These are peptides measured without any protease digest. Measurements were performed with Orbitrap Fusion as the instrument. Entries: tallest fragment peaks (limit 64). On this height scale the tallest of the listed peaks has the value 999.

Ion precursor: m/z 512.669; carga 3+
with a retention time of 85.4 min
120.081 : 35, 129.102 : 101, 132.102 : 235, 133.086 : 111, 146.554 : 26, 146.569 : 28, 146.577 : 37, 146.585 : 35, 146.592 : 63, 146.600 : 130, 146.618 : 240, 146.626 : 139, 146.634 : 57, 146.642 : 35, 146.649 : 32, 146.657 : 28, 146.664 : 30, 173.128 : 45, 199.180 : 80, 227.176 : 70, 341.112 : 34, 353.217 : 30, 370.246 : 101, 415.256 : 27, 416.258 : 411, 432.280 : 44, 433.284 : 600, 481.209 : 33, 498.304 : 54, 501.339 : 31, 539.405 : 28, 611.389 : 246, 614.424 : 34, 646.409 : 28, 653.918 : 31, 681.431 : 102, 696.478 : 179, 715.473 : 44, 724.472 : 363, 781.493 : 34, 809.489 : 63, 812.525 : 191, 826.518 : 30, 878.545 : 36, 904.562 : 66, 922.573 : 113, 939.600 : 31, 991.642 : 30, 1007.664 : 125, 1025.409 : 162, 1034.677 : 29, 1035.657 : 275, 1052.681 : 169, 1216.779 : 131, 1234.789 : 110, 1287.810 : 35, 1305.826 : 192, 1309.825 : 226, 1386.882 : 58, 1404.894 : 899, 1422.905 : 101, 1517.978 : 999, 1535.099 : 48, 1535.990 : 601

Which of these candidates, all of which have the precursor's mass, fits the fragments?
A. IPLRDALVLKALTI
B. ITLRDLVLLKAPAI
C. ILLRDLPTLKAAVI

C.

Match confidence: 99%
Fragment assignments: 132.102 y1, 199.180 a2, 227.176 b2, 370.246 KAAV internal, 498.304 LLRD internal, 501.339 y5, 611.389 b5, 614.424 y6, 646.409 y12-H2O^2+, 696.478 a6, 715.473 y7, 724.472 b6, 812.525 y8, 904.562 b8-H2O, 922.573 b8, 1007.664 a9, 1035.657 b9, 1216.779 b11-H2O, 1234.789 b11, 1287.810 b12-H2O, 1305.826 b12, 1309.825 y12, 1386.882 b13-H2O, 1404.894 b13, 1422.905 y13, 1535.990 parent